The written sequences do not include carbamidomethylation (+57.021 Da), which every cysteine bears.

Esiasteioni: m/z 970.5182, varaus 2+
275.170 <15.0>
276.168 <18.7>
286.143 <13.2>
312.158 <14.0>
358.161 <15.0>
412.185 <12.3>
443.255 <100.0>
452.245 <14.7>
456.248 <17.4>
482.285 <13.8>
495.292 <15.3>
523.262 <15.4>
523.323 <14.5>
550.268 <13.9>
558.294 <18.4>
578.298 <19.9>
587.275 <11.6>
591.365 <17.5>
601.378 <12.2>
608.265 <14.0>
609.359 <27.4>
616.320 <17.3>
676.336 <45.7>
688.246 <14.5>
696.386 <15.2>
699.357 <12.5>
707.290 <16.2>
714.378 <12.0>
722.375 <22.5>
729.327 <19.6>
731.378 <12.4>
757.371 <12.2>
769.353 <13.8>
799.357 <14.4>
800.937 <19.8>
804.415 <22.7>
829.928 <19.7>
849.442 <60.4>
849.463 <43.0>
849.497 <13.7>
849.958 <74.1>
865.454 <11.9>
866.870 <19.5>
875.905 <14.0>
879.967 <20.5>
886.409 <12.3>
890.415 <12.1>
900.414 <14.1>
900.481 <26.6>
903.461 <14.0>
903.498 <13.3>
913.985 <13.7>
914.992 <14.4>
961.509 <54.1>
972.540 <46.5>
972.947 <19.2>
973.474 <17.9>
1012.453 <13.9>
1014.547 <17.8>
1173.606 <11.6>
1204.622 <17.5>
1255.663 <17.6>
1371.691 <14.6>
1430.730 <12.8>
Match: ELPLGVQYHVFVDPAGAK
Match probability: 0.98
Other possibilities: none close
Molecular formula: C91H138N22O25 | Calculated monoisotopic mass: 1939.0203 Da | Cleavages seen: 10 of 17 | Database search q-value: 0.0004 | Precursor neutral mass: 1939.022 Da
Fragment annotation: 275.170: y3, 443.255: y5, 558.294: y6, 804.415: y8, 903.498: y9, 452.245: y9 2+, 1430.730: y13, 800.937: y15 2+, 849.463: y16 2+, 609.359: b6, 900.481: b8, 961.509: precursor-H2O 2+, 495.292: int(PLGVQ), 849.958: y16 2+ iso1

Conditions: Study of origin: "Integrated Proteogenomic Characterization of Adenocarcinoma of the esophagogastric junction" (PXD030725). Origin (species): Homo sapiens. Sample conditions: material: esophagogastric junction tissue. enzyme=trypsin. MS used: autoflex.